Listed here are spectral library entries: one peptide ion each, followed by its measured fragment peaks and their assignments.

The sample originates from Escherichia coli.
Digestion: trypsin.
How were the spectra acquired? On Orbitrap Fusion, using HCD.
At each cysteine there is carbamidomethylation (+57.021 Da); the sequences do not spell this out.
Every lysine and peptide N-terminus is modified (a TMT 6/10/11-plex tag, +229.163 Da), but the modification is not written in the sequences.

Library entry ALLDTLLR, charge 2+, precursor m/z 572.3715
112.087 13 R-NH3 immonium
116.070 15
156.113 38
158.092 55 y1-NH3+
175.119 392 y1+
176.166 26
181.609 29
188.166 27
199.180 17 int(LL-CO)
215.139 29 int(TL)
227.175 15 int(LL)
230.176 190
271.176 124 y2-NH3+
273.219 79
288.203 29 y2+
301.213 158
312.155 15
349.229 18
363.226 25
372.232 24
376.282 13
384.260 21 y3-NH3+
386.303 34
401.287 19 y3+
405.771 16
414.297 137
419.768 15
425.239 12
443.250 18 int(LLDT)
458.308 34
484.323 14 y4-H2O+
485.309 19 y4-NH3+
499.387 14
502.334 622 y4+
527.381 101
544.408 20
550.358 83
563.366 75 prec-H2O++
567.314 13
570.423 16
585.323 15
600.334 18 y5-NH3+
617.361 50 y5+
642.408 623 b4+
698.407 14
699.429 38
699.467 13
715.460 28
725.445 84 b5-H2O+
730.445 69 y6+
743.456 367 b5+
812.512 25
828.545 60
838.528 60 b6-H2O+
843.528 124 y7+
856.539 281 b6+
914.565 106
941.575 21
967.591 26
968.576 94
969.623 70 b7+
985.602 999
987.634 18
1013.597 22
Confidence in the match: high, 99%

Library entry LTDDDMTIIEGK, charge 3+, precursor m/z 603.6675
113.100 70
113.136 70
113.157 71
113.163 74
113.181 117
113.184 77
119.317 71
119.347 85
119.363 71
119.382 91
119.385 72
119.401 72
122.655 78
133.339 81
133.374 73
133.393 76
133.415 105
133.432 98
141.296 79
141.378 121
141.382 94
149.975 93
150.171 71
159.697 77
169.949 81
170.017 68
170.082 109
170.145 75
181.249 167
181.256 131
181.528 70
181.610 999
190.387 106
194.305 79
201.363 70
208.310 69
208.483 79
224.203 99
230.177 86
236.166 77
241.737 80
241.884 78
307.721 75
330.716 74
355.323 83
372.037 69
376.281 87 y1+
380.536 70
433.303 189 y2+
480.822 110
539.823 104
562.346 270 y3+
587.585 72
595.339 101
675.427 183 y4+
711.178 83
764.419 86
789.389 282 b5+
892.010 85
920.427 161 b6+
1003.464 220 b7-H2O+
1048.562 205
1048.669 74
1144.504 112
Confidence in the match: high, 99%